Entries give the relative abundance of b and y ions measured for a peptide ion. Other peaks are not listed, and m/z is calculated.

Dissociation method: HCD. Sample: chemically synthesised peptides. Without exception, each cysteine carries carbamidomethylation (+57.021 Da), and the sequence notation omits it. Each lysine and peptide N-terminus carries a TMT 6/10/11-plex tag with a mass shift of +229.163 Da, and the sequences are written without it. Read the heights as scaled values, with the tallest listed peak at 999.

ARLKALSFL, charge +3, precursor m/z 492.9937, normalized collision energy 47
132.102	916 = y1
229.158	749 = b2^2+
279.170	624 = y2
285.700	83 = b3^2+
301.207	458 = b1
457.308	416 = b2
464.329	916 = b4^2+
499.847	624 = b5^2+
556.389	333 = b6^2+
570.393	999 = b3
599.905	166 = b7^2+

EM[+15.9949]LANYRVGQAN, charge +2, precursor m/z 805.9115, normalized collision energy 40
133.061	182 = y1
204.098	170 = y2
332.156	34 = y3
359.213	999 = b1
389.178	34 = y4
506.248	125 = b2
562.292	57 = b7^2+
619.332	102 = b3
644.347	79 = y6
690.369	114 = b4
704.366	23 = b10^2+
804.412	125 = b5
807.411	102 = y7
921.454	91 = y8
967.476	34 = b6
992.491	148 = y9
1105.575	114 = y10

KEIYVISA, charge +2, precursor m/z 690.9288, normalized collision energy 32
177.087	60 = y2
290.171	30 = y3
496.813	430 = b4^2+
546.347	999 = b5^2+
587.428	10 = b1
602.889	729 = b6^2+
646.405	260 = b7^2+
716.471	10 = b2
829.555	20 = b3
992.618	40 = b4
1091.687	50 = b5
1204.771	10 = b6

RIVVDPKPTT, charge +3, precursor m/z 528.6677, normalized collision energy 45
120.066	40 = y1
193.639	160 = b1^2+
221.113	120 = y2
250.181	70 = b2^2+
299.716	120 = b3^2+
318.166	150 = y3
349.250	100 = b4^2+
406.763	999 = b5^2+
499.355	40 = b2
598.424	90 = b3
633.919	80 = b7^2+
675.424	70 = y4
697.492	70 = b4
772.477	110 = y5
812.519	539 = b5
909.572	40 = b6

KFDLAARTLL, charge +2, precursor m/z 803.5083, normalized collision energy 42
245.186	50 = y2
502.335	80 = y4
517.326	529 = b5^2+
552.845	280 = b6^2+
573.372	90 = y5
587.428	240 = b1
630.895	170 = b7^2+
644.409	390 = y6
734.497	60 = b2
737.961	70 = b9^2+
757.493	999 = y7
849.523	689 = b3
872.520	80 = y8
962.608	110 = b4
1019.588	130 = y9
1033.645	150 = b5
1104.682	80 = b6

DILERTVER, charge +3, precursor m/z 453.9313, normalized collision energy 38
175.119	999 = y1
202.119	10 = y3^2+
252.642	20 = y4^2+
304.162	180 = y2
330.693	450 = y5^2+
345.197	589 = b1
395.214	50 = y6^2+
403.230	180 = y3
428.758	210 = b5^2+
451.756	80 = y7^2+
458.281	669 = b2
479.282	130 = b6^2+
504.278	310 = y4
508.298	559 = y8^2+
528.816	100 = b7^2+
571.365	230 = b3
593.337	230 = b8^2+
700.408	90 = b4